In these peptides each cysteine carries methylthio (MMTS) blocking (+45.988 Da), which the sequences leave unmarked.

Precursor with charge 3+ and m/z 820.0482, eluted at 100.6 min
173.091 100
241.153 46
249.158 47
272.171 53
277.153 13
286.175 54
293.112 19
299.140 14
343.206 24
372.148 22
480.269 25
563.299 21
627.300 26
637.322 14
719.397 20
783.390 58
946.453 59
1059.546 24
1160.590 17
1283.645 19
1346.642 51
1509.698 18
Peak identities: 272.171 -> y(2) +PR, 343.206 -> y(3) +A, 480.269 -> y(4) +H, 627.300 -> y(5) +M[Oxidation], 783.390 -> y(7) +GV, 946.453 -> y(8) +Y, 1059.546 -> y(9) +L, 1160.590 -> y(10) +T, 1346.642 -> y(12) +GE, 1509.698 -> y(13) +Y, 173.091 -> b(2) +TA, 286.175 -> b(3) +I, 563.299 -> y(5)-CH4SO, 719.397 -> y(7)-CH4SO, 249.158 -> internal IY-CO, 277.153 -> internal IY, 293.112 -> internal YE, 372.148 -> internal NEQ
Suggested sequence: TAIYENEQYGETLYGVM[Oxidation]HAPR (secure, 99%)
PTMs: oxidation on M17 | Monoisotopic mass: 2457.1271 Da | Matched intensity: 88% | Bond coverage: 12 of 20 | Protein match: GPI transamidase component GAA1 (GAA1, P39012) | Protein positions: 108-128 | Protein's organism: Saccharomyces cerevisiae | Measured neutral mass: 2457.123 Da | Stretches of unproven order: T1-A2, Y4-Q8, G10-E11, G15-V16, P20-R21

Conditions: Species of origin: Saccharomyces cerevisiae. The sample: material: whole cell lysate, affinity pulldown eluate; medium: YPD; time: mid-exponential phase. Proteolytic enzyme: trypsin. MS used: Q Exactive.